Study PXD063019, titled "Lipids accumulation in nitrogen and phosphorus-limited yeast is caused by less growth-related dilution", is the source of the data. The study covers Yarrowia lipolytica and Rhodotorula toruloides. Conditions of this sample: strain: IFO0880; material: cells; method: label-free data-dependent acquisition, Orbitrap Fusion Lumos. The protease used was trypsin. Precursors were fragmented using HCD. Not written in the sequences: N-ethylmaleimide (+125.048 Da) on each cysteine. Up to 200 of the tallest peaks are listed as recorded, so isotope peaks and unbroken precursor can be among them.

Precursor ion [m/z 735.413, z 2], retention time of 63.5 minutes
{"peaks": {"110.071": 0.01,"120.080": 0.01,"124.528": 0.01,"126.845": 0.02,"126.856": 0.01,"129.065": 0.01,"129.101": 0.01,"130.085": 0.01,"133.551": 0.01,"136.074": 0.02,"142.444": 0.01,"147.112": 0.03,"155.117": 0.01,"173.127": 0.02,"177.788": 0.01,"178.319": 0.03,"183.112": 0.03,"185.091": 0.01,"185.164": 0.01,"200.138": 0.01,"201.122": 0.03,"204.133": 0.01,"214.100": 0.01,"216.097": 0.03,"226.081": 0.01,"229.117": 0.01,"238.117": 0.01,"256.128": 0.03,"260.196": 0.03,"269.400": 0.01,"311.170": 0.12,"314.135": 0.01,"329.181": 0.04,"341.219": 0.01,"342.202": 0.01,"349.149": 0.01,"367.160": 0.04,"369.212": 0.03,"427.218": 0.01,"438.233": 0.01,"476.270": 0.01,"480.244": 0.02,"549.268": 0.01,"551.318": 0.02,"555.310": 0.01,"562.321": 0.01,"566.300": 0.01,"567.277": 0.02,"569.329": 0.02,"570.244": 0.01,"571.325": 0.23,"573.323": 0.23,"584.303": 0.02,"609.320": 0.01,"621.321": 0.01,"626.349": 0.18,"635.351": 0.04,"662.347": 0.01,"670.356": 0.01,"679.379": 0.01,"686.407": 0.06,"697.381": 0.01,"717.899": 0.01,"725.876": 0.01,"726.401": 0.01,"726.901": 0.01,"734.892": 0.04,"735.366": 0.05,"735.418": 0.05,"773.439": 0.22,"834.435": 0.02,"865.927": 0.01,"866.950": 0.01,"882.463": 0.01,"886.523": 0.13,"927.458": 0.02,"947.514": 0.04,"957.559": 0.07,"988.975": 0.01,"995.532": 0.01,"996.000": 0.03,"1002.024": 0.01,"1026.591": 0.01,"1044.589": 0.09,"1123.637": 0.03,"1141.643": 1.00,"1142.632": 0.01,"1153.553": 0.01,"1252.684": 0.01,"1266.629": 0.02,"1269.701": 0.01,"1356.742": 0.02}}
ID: LSQPSALSLPSEIK
Est. probability: 0.99
Competing matches: n/a
Molecular formula: C65H112N16O22
Theoretical neutral mass: 1468.8137 Da
Share of listed intensity explained: 79%
Backbone bonds with an ion: 12 of 13
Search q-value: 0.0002
Precursor neutral mass: 1468.811 Da
Order taken from the database: S11-E12
Assigned peaks:
y1-H2O 129.101
y1-NH3 130.085
y1 147.112
a2 173.127
b2-H2O 183.112
internal PS 185.091
b2 201.122
internal SQ 216.097
internal PSA-H2O 238.117
internal PSA 256.128
y2 260.196
b3-H2O 311.170
internal PSE 314.135
b3 329.181
internal PSAL 369.212
internal LPSE 427.218
y4 476.270
y5-H2O 555.310
y11-H2O++ 562.321
b6-NH3 567.277
internal PSALSL 569.329
y11++ 571.325
y5 573.323
b6 584.303
y12-H2O++ 626.349
y12++ 635.351
y13-NH3++ 670.356
b7-H2O 679.379
y6 686.407
b7 697.381
precursor-H2O++ 726.401
precursor-NH3++ 726.901
y7 773.439
y8 886.523
y9 957.559
y10 1044.589
y11-H2O 1123.637
y11 1141.643
y12-NH3 1252.684
y12 1269.701
y13 1356.742